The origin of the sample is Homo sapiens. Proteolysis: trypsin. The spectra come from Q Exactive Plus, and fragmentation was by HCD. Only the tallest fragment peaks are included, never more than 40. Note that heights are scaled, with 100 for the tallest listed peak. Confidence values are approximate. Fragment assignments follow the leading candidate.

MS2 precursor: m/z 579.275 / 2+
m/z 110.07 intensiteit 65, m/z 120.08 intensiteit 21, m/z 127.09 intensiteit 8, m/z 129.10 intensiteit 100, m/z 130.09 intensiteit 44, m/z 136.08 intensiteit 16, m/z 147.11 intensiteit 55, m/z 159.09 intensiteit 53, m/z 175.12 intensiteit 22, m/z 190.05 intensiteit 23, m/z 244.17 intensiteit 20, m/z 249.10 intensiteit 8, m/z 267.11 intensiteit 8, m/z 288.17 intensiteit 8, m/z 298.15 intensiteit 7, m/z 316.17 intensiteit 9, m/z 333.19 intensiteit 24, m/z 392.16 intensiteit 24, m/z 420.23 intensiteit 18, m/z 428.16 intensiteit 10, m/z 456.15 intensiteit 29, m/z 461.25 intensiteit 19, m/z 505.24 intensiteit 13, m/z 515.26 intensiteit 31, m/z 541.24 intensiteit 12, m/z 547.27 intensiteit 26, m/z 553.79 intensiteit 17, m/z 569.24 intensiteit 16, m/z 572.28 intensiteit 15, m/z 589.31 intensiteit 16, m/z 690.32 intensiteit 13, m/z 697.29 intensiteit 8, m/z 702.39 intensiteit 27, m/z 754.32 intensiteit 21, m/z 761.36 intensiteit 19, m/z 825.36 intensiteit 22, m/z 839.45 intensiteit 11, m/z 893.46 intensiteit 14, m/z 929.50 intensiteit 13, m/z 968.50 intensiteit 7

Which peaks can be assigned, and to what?
110.07: imm. H, 129.10: y(1)-H2O+, 130.09: y(1)-NH3+, 147.11: y(1)+, 159.09: imm. W, 190.05: b(1)+, 249.10: int EH-H2O, 267.11: int EH, 316.17: y(2)-NH3+, 333.19: y(2)+, 392.16: b(3)-CH4SO+, 420.23: y(7)++, 428.16: a(3)+, 456.15: b(3)+, 461.25: y(4)+, 505.24: b(4)-CH4SO+, 541.24: a(4)+, 547.27: precursor-CH4SO++, 569.24: b(4)+, 572.28: y(5)-NH3+, 589.31: y(5)+, 690.32: b(6)-CH4SO+, 697.29: b(5)+, 702.39: y(6)+, 754.32: b(6)+, 761.36: b(7)-CH4SO+, 825.36: b(7)+, 839.45: y(7)+, 968.50: y(8)+

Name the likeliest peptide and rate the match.
1. [Acetyl]-M[Oxidation]EHIQGAWK 99%